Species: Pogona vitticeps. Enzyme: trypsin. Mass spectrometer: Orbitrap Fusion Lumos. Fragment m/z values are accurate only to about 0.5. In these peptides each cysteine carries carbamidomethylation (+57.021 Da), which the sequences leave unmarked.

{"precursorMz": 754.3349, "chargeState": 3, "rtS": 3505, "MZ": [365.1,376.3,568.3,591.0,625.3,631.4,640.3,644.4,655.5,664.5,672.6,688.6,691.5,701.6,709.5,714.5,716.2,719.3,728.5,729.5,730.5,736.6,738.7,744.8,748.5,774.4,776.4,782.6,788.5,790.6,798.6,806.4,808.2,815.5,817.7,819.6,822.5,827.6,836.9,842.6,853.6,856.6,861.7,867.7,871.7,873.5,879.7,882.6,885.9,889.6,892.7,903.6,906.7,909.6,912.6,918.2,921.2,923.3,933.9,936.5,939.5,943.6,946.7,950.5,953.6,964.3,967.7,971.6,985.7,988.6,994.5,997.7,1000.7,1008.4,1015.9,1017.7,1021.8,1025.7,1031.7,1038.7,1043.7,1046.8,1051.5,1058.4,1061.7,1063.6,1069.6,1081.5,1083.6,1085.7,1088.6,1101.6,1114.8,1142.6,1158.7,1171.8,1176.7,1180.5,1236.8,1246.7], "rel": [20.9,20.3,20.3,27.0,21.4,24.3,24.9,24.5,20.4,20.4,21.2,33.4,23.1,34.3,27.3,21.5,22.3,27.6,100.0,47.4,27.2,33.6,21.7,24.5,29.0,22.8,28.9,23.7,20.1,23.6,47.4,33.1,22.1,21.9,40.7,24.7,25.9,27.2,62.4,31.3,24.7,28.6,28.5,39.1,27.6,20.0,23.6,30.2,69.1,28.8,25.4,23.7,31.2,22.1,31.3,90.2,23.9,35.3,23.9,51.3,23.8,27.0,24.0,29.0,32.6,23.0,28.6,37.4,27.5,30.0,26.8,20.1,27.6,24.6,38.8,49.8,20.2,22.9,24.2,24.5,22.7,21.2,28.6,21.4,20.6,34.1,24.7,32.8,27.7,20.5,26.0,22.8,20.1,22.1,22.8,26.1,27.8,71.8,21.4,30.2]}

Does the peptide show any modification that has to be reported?
No, none.

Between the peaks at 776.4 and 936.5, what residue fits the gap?
The two peaks differ by 160.1; this matches cysteine (C) with carbamidomethylation, residue mass 160.0.

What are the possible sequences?
GWAKFTDFQPFCCSEAGPR
Certainty: very high

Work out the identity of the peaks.
776.4: y7
936.5: y8
1180.5: y10
591.0: y10++
728.5: y12++
806.4: b7
1081.5: b9